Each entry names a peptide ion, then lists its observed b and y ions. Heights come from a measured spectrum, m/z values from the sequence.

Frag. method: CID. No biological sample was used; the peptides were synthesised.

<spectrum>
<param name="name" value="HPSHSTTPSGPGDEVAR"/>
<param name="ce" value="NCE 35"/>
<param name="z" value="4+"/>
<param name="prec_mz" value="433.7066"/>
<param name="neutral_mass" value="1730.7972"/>
<mz_array>153.741 173.116 175.119 216.435 230.109 235.119 237.637 246.156 273.625 282.468 295.151 311.479 322.151 323.661 345.224 362.837 372.188 374.672 381.844 400.698 420.186 444.215 459.210 463.201 466.715 474.267 492.741 495.225 496.223 499.902 519.902 532.253 543.265 546.242 572.263 589.294 593.789 629.776 637.305 646.315 647.290 694.297 705.834 743.368 743.831 748.337 749.350 779.350 845.390 887.422 989.444</mz_array>
<intensity_array>1 2 6 1 2 1 2 38 1 2 12 1 1 1 47 17 44 6 35 10 60 2 2 41 22 28 3 100 44 1 6 4 2 1 38 15 4 22 1 19 6 31 1 1 1 2 1 1 1 1 1</intensity_array>
<label>"b4+++" "y3++" "y1" "b6+++" "b4++" "b2" "y4++" "y2" "b5++" "b8+++" "y5++" "b9+++" "b3" "y6++" "y3" "b11+++" "y7++" "b7++" "b12+++" "y8++" "b13+++" "y9++" "b4" "b14+++" "b9++" "y4" "y10++" "b10++" "b15+++" "y15+++" "b16+++" "y16+++" "y11++" "b5" "b12++" "y5" "y12++" "b13++" "y13++" "y6" "b6" "b14++" "y14++" "y7" "b15++" "b7" "y15++" "b16++" "b8" "y9" "b10"</label>
</spectrum>

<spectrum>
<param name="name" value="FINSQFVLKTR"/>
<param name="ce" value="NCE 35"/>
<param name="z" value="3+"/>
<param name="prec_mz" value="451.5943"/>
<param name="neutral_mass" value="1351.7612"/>
<mz_array>175.119 259.176 261.160 276.167 308.711 375.203 382.245 404.262 446.274 462.235 489.790 517.346 539.308 546.812 589.832 590.293 603.354 616.414 737.362 763.482 836.430 891.541 949.514</mz_array>
<intensity_array>1 1 7 1 1 2 1 1 1 1 6 1 2 100 1 1 6 1 1 1 1 1 1</intensity_array>
<label>"y1" "y4++" "b2" "y2" "y5++" "b3" "y6++" "y3" "y7++" "b4" "y8++" "y4" "b9++" "y9++" "b10++" "b5" "y10++" "y5" "b6" "y6" "b7" "y7" "b8"</label>
</spectrum>

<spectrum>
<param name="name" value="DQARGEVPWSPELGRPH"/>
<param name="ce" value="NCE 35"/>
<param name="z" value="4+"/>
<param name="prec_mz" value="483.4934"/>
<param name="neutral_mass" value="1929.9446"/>
<mz_array>156.077 156.089 205.119 233.630 236.119 244.093 253.130 264.630 269.149 290.172 298.159 315.130 329.151 354.693 360.186 378.685 392.537 403.219 409.231 425.560 427.212 446.735 466.252 468.574 471.231 520.251 528.253 539.615 539.775 560.281 563.294 563.767 579.336 588.301 592.632 605.980 612.294 637.836 657.295 676.815 702.357 708.379 730.868 733.357 756.363 805.432 844.437 853.416 892.464 908.466 1039.496 1078.543</mz_array>
<intensity_array>2 2 1 1 1 2 1 1 1 1 1 1 2 1 1 19 100 5 1 5 6 5 8 2 9 2 1 5 5 1 17 17 3 72 1 1 1 5 5 1 1 1 1 1 20 1 1 1 1 1 1 1</intensity_array>
<label>"y1" "y4+++" "y3++" "y4++" "b4++" "b2" "y2" "b5++" "y7+++" "y5++" "y8+++" "b3" "b6++" "y6++" "y9+++" "b7++" "y10+++" "y7++" "y3" "y11+++" "b8++" "y8++" "y4" "y12+++" "b4" "b9++" "b5" "y14+++" "y9++" "b15+++" "y15+++" "b10++" "y5" "y10++" "b16+++" "y16+++" "b11++" "y11++" "b6" "b12++" "y12++" "y6" "y13++" "b13++" "b7" "y7" "y15++" "b8" "y8" "y16++" "b9" "y9"</label>
</spectrum>

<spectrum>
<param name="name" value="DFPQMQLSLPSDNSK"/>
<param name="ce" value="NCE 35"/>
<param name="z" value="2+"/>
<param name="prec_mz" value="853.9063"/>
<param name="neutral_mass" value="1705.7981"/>
<mz_array>263.103 348.188 360.155 424.211 463.215 488.214 550.247 610.303 619.254 647.299 674.332 722.859 747.313 760.384 796.393 847.416 860.397 947.429 960.500 1060.513 1088.558 1157.566 1219.599 1244.598 1347.657 1359.625 1444.710 1473.668 1560.700 1591.778</mz_array>
<intensity_array>1 1 1 1 1 1 1 1 3 70 1 100 4 13 12 3 2 7 9 25 6 1 5 1 1 1 1 1 1 1</intensity_array>
<label>"b2" "y3" "b3" "y8++" "y4" "b4" "y5" "y11++" "b5" "y6" "y12++" "y13++" "b6" "y7" "y14++" "y8" "b7" "b8" "y9" "b9" "y10" "b10" "y11" "b11" "y12" "b12" "y13" "b13" "b14" "y14"</label>
</spectrum>

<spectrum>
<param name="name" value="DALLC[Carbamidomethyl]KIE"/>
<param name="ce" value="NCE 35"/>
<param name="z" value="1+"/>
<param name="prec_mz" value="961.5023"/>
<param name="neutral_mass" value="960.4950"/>
<mz_array>300.155 389.239 413.239 549.270 573.270 662.354 701.365 775.438 814.449 846.475</mz_array>
<intensity_array>2 5 4 9 14 6 12 4 100 16</intensity_array>
<label>"b3" "y3" "b4" "y4" "b5" "y5" "b6" "y6" "b7" "y7"</label>
</spectrum>

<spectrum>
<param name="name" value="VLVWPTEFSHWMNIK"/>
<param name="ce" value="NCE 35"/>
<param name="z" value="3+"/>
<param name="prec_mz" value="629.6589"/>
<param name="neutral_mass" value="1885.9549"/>
<mz_array>213.160 253.144 260.197 312.228 346.183 374.240 414.713 458.229 498.307 505.280 531.763 595.360 646.808 691.360 695.335 696.408 757.368 788.374 814.390 825.451 837.909 870.932 894.451 915.451 972.519 1059.551 1062.519 1292.609 1389.662</mz_array>
<intensity_array>8 1 1 5 1 1 1 1 7 1 1 1 1 1 45 10 1 66 2 1 100 1 5 1 1 1 1 1 1</intensity_array>
<label>"b2" "y4++" "y2" "b3" "y5++" "y3" "y6++" "y7++" "b4" "y4" "y8++" "b5" "y10++" "y5" "y11++" "b6" "b12++" "y12++" "b13++" "b7" "y13++" "b14++" "y14++" "y7" "b8" "b9" "y8" "y10" "y11"</label>
</spectrum>

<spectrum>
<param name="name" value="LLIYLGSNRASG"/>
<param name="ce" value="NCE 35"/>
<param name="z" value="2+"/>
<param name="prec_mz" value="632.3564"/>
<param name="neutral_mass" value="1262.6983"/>
<mz_array>227.175 234.108 296.146 340.259 381.199 390.210 462.730 503.323 504.252 515.806 519.272 551.324 575.814 591.284 594.840 616.407 648.306 673.428 760.460 761.390 874.503 924.453 1030.604 1037.537 1101.641 1150.621</mz_array>
<intensity_array>14 2 1 13 1 11 2 33 19 38 22 56 2 17 74 49 100 11 6 39 3 43 14 20 17 1</intensity_array>
<label>"b2" "y3" "y6++" "b3" "y8++" "y4" "y9++" "b4" "y5" "b9++" "y10++" "b10++" "y11++" "y6" "b11++" "b5" "y7" "b6" "b7" "y8" "b8" "y9" "b9" "y10" "b10" "y11"</label>
</spectrum>

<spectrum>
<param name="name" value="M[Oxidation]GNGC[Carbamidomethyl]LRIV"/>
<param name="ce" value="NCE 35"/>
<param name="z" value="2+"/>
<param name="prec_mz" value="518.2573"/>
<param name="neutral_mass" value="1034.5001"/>
<mz_array>205.064 231.170 319.107 330.697 359.207 376.129 387.271 403.176 416.229 444.740 459.718 500.355 536.159 649.243 660.386 717.408 805.344 831.451 888.472 918.428</mz_array>
<intensity_array>12 13 9 1 1 5 47 47 3 2 100 39 3 8 12 38 27 12 5 3</intensity_array>
<label>"b2" "y2" "b3" "y5++" "y6++" "b4" "y3" "b7++" "y7++" "y8++" "b8++" "y4" "b5" "b6" "y5" "y6" "b7" "y7" "y8" "b8"</label>
</spectrum>

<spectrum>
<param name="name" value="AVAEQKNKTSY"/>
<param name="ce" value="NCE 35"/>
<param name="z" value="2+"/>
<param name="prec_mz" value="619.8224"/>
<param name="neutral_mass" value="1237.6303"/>
<mz_array>182.081 242.150 269.113 314.177 370.161 371.193 371.198 434.730 435.246 485.769 498.256 499.251 529.285 534.770 584.304 612.299 627.346 740.394 741.389 868.452 869.484 970.532 997.495 1057.564 1068.532</mz_array>
<intensity_array>2 7 12 1 8 10 10 11 11 45 13 19 33 100 10 19 3 20 13 15 40 10 10 1 19</intensity_array>
<label>"y1" "b3" "y2" "b6++" "y3" "b4" "b7++" "y7++" "b8++" "b9++" "y4" "b5" "b10++" "y9++" "y10++" "y5" "b6" "y6" "b7" "y7" "b8" "b9" "y8" "b10" "y9"</label>
</spectrum>

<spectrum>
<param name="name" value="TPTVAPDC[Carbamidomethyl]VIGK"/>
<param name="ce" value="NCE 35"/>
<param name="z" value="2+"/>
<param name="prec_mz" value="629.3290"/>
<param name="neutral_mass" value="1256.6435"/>
<mz_array>199.108 204.134 300.155 317.218 346.176 394.702 399.224 416.287 430.221 470.261 479.755 530.279 567.314 576.317 578.805 682.341 691.344 788.397 842.371 859.434 941.440 958.503 1054.524 1059.550 1111.545 1156.603</mz_array>
<intensity_array>4 2 3 3 1 6 12 1 10 22 1 7 1 8 19 3 3 100 1 98 4 18 7 16 1 1</intensity_array>
<label>"b2" "y2" "b3" "y3" "y6++" "y7++" "b4" "y4" "y8++" "b5" "y9++" "y10++" "b6" "y5" "y11++" "b7" "y6" "y7" "b8" "y8" "b9" "y9" "b10" "y10" "b11" "y11"</label>
</spectrum>

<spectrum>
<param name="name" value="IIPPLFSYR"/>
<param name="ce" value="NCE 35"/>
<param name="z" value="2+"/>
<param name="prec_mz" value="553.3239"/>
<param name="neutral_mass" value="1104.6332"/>
<mz_array>175.119 227.175 324.228 338.182 343.187 391.713 421.281 425.214 496.782 534.365 572.283 681.433 685.367 768.465 782.420 879.472 931.529 992.556</mz_array>
<intensity_array>1 20 1 1 1 1 1 1 2 2 1 1 1 1 5 100 1 1</intensity_array>
<label>"y1" "b2" "b3" "y2" "y5++" "y6++" "b4" "y3" "y8++" "b5" "y4" "b6" "y5" "b7" "y6" "y7" "b8" "y8"</label>
</spectrum>